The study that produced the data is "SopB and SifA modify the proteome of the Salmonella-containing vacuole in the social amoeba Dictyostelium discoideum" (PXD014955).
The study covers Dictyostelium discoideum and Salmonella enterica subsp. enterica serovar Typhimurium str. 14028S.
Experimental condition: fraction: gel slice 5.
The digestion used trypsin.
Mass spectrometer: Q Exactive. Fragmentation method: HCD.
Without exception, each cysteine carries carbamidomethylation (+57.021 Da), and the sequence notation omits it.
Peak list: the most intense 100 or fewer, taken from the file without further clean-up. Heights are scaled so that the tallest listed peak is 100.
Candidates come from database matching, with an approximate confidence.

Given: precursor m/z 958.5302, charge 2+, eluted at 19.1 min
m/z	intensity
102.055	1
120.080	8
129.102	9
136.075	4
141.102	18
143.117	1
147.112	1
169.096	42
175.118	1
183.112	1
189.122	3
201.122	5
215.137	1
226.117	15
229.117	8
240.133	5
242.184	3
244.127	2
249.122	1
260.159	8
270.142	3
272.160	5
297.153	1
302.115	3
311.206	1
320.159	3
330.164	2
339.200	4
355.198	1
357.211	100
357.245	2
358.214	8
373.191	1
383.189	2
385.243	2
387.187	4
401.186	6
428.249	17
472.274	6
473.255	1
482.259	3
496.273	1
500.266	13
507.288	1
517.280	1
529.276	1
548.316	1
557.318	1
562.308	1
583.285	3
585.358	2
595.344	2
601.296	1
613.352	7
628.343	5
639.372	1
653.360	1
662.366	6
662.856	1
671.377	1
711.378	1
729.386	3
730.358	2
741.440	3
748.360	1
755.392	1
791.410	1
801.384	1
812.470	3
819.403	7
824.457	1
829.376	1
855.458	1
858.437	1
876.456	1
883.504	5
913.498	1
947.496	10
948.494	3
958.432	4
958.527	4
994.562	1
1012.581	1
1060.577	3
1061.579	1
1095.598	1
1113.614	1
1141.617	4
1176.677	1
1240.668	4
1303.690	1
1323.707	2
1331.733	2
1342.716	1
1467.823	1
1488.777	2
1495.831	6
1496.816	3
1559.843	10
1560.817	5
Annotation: y2 +GL at 189.12, y3 +A at 260.16, y4 +P at 357.21, y5 +A at 428.25, y13 at 1303.69, b2 +VE at 229.12, b3 +T at 330.16, b4 +G at 387.19, b5 +I at 500.27, b6 +I at 613.35, b7 +K at 741.44, b11 at 1141.62, b13²⁺ +VT at 671.38, b15 +FA at 1559.84, y4-H2O at 339.20, b5-H2O at 482.26, b6-H2O at 595.34, b11-H2O²⁺ at 562.31, b13-H2O²⁺ at 662.37, b13-NH3²⁺ at 662.86, b17-H2O²⁺ at 855.46, a2 at 201.12, a5 at 472.27, a6 at 585.36, parent²⁺ at 958.53, int(AP-CO) at 141.10, int(AP) at 169.10, int(PAG) at 226.12, int(APA) at 240.13, int(IK) at 242.18, int(TF) at 249.12, int(TGI) at 272.16, int(APAG) at 297.15, int(PGM[Oxidation]) at 302.12, int(TFA) at 320.16, int(TGII) at 385.24, int(PGM[Oxidation]V) at 401.19, int(PGM[Oxidation]VVT) at 601.30, imm. E at 102.06, imm. F at 120.08, y4 13C at 358.21
Best match: VETGIIKPGM[Oxidation]VVTFAPAGL (prob. 98%)
PTMs: oxidation on M10 | Theoretical neutral mass: 1915.0489 Da | Mass error: -1.6 ppm | Measured neutral mass: 1915.046 Da | Peptide ends: one end was not made by the enzyme